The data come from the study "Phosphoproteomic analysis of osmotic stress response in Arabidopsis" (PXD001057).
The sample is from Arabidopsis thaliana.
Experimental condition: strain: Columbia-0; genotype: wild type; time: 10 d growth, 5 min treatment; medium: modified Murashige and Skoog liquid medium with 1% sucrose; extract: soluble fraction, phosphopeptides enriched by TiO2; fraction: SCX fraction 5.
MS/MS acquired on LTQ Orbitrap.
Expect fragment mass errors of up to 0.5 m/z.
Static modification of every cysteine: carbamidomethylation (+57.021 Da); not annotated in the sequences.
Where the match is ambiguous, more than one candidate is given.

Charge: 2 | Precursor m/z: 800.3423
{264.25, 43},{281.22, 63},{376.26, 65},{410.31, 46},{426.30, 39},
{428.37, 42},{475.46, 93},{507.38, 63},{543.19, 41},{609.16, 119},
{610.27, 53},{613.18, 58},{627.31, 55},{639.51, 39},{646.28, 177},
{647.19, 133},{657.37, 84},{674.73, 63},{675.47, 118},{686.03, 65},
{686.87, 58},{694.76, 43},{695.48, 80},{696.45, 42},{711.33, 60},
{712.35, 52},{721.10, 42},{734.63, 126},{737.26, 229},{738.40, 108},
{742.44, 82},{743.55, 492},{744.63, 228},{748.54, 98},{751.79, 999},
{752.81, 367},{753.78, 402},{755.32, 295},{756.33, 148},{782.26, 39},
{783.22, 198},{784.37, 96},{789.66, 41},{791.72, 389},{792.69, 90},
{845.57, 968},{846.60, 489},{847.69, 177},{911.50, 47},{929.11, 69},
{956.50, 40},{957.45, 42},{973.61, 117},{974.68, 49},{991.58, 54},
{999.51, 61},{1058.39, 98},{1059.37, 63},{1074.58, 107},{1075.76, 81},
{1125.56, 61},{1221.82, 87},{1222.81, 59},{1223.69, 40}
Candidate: NPS[Phospho]FTQPTGDVSGGR
Match probability: 98%
Modifications: phosphorylation on S3
Formula: C63H99N20O27P
Monoisotopic mass: 1598.6726 Da
Mass error: -1.6 ppm
Intensity explained: 62%
Bond coverage: 8 of 14
From protein: Myosin-binding protein 7 (MYOB7, Q9FG14)
Position in protein: 255-269
Order not fixed by the main ion series: P2-S3, T8-D10, S12-R15
Ion assignments: y4+ at 376.26; y5+ at 475.46; y8+ at 748.54; y9+ at 845.57; y10+ at 973.61; y11+ at 1074.58; y12+ at 1221.82; y14++ at 743.55; b5+ at 627.31; b6+ at 755.32; b10+ at 1125.56; y10-NH3+ at 956.50; y13-H3PO4++ at 646.28; y14-H2O++ at 734.63; b3-H3PO4+ at 281.22; b4-H3PO4+ at 428.37; b5-H2O+ at 609.16; b6-H3PO4+ at 657.37; b6-H2O+ at 737.26; prec-H3PO4++ at 751.79; prec-H2O++ at 791.72; b6+ isotope at 756.33; y9+ isotope at 846.60; y10+ isotope at 974.68; y11+ isotope at 1075.76; y12+ isotope at 1222.81